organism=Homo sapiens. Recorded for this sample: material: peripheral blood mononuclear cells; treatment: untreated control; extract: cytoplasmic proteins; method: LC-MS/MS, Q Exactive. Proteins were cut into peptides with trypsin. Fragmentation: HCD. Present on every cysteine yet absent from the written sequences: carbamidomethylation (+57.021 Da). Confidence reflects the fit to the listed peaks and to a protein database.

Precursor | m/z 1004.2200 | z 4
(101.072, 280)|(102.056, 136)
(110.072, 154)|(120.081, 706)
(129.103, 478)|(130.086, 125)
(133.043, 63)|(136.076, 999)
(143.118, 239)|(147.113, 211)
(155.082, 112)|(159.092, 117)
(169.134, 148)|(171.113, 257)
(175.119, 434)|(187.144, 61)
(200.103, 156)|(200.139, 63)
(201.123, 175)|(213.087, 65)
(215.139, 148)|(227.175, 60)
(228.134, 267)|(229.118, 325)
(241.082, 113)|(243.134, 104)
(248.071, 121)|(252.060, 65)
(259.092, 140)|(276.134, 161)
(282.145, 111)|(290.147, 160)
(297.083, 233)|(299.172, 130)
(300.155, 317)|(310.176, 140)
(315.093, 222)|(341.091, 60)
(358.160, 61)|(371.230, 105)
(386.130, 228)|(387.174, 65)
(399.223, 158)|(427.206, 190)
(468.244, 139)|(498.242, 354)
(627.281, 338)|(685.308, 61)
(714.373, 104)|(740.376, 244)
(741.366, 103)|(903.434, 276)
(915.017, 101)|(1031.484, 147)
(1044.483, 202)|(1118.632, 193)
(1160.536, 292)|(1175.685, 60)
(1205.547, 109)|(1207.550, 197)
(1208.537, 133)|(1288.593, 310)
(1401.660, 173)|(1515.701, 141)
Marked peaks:
* 175.119 = y1 +R
* 290.147 = y2 +D
* 427.206 = y3 +H
* 498.242 = y4 +A
* 627.281 = y5 +E
* 740.376 = y6 +L
* 903.434 = y7 +Y
* 1031.484 = y8 +Q
* 1160.536 = y9 +E
* 1288.593 = y10 +Q
* 1401.660 = y11 +L
* 1205.547 = y30 3+
* 171.113 = b2 +LG
* 300.155 = b3 +E
* 399.223 = b4 +V
* 714.373 = b7 +SVE
* 1044.483 = b10 +SEN
* 1207.550 = b11 +Y
* 282.145 = b3-H2O
* 468.244 = b5-H2O
* 143.118 = a2
* 371.230 = a4
* 200.103 = internal QA
* 200.139 = internal VQ-CO
* 201.123 = internal EV-CO
* 215.139 = internal LE-CO
* 228.134 = internal VQ
* 229.118 = internal EV
* 241.082 = internal EE-H2O
* 243.134 = internal LE
* 248.071 = internal SC
* 259.092 = internal EE
* 276.134 = internal FQ
* 299.172 = internal VQA
* 358.160 = internal VEE
* 101.072 = Q immonium
* 102.056 = E immonium
* 110.072 = H immonium
* 120.081 = F immonium
* 133.043 = C(cam) immonium
* 136.076 = Y immonium
Assignment: LGEVSVESENYVQAVEEFQSCLNLQEQYLEAHDR via the M+1 peak - 85%
PTMs: only the fixed ones; Source protein: Nuclear autoantigenic sperm protein (NASP, P49321); Position in protein: 548-581; Species: Homo sapiens; Stretches of unproven order: L1-G2, S5-E7, S8-N10, V12-N23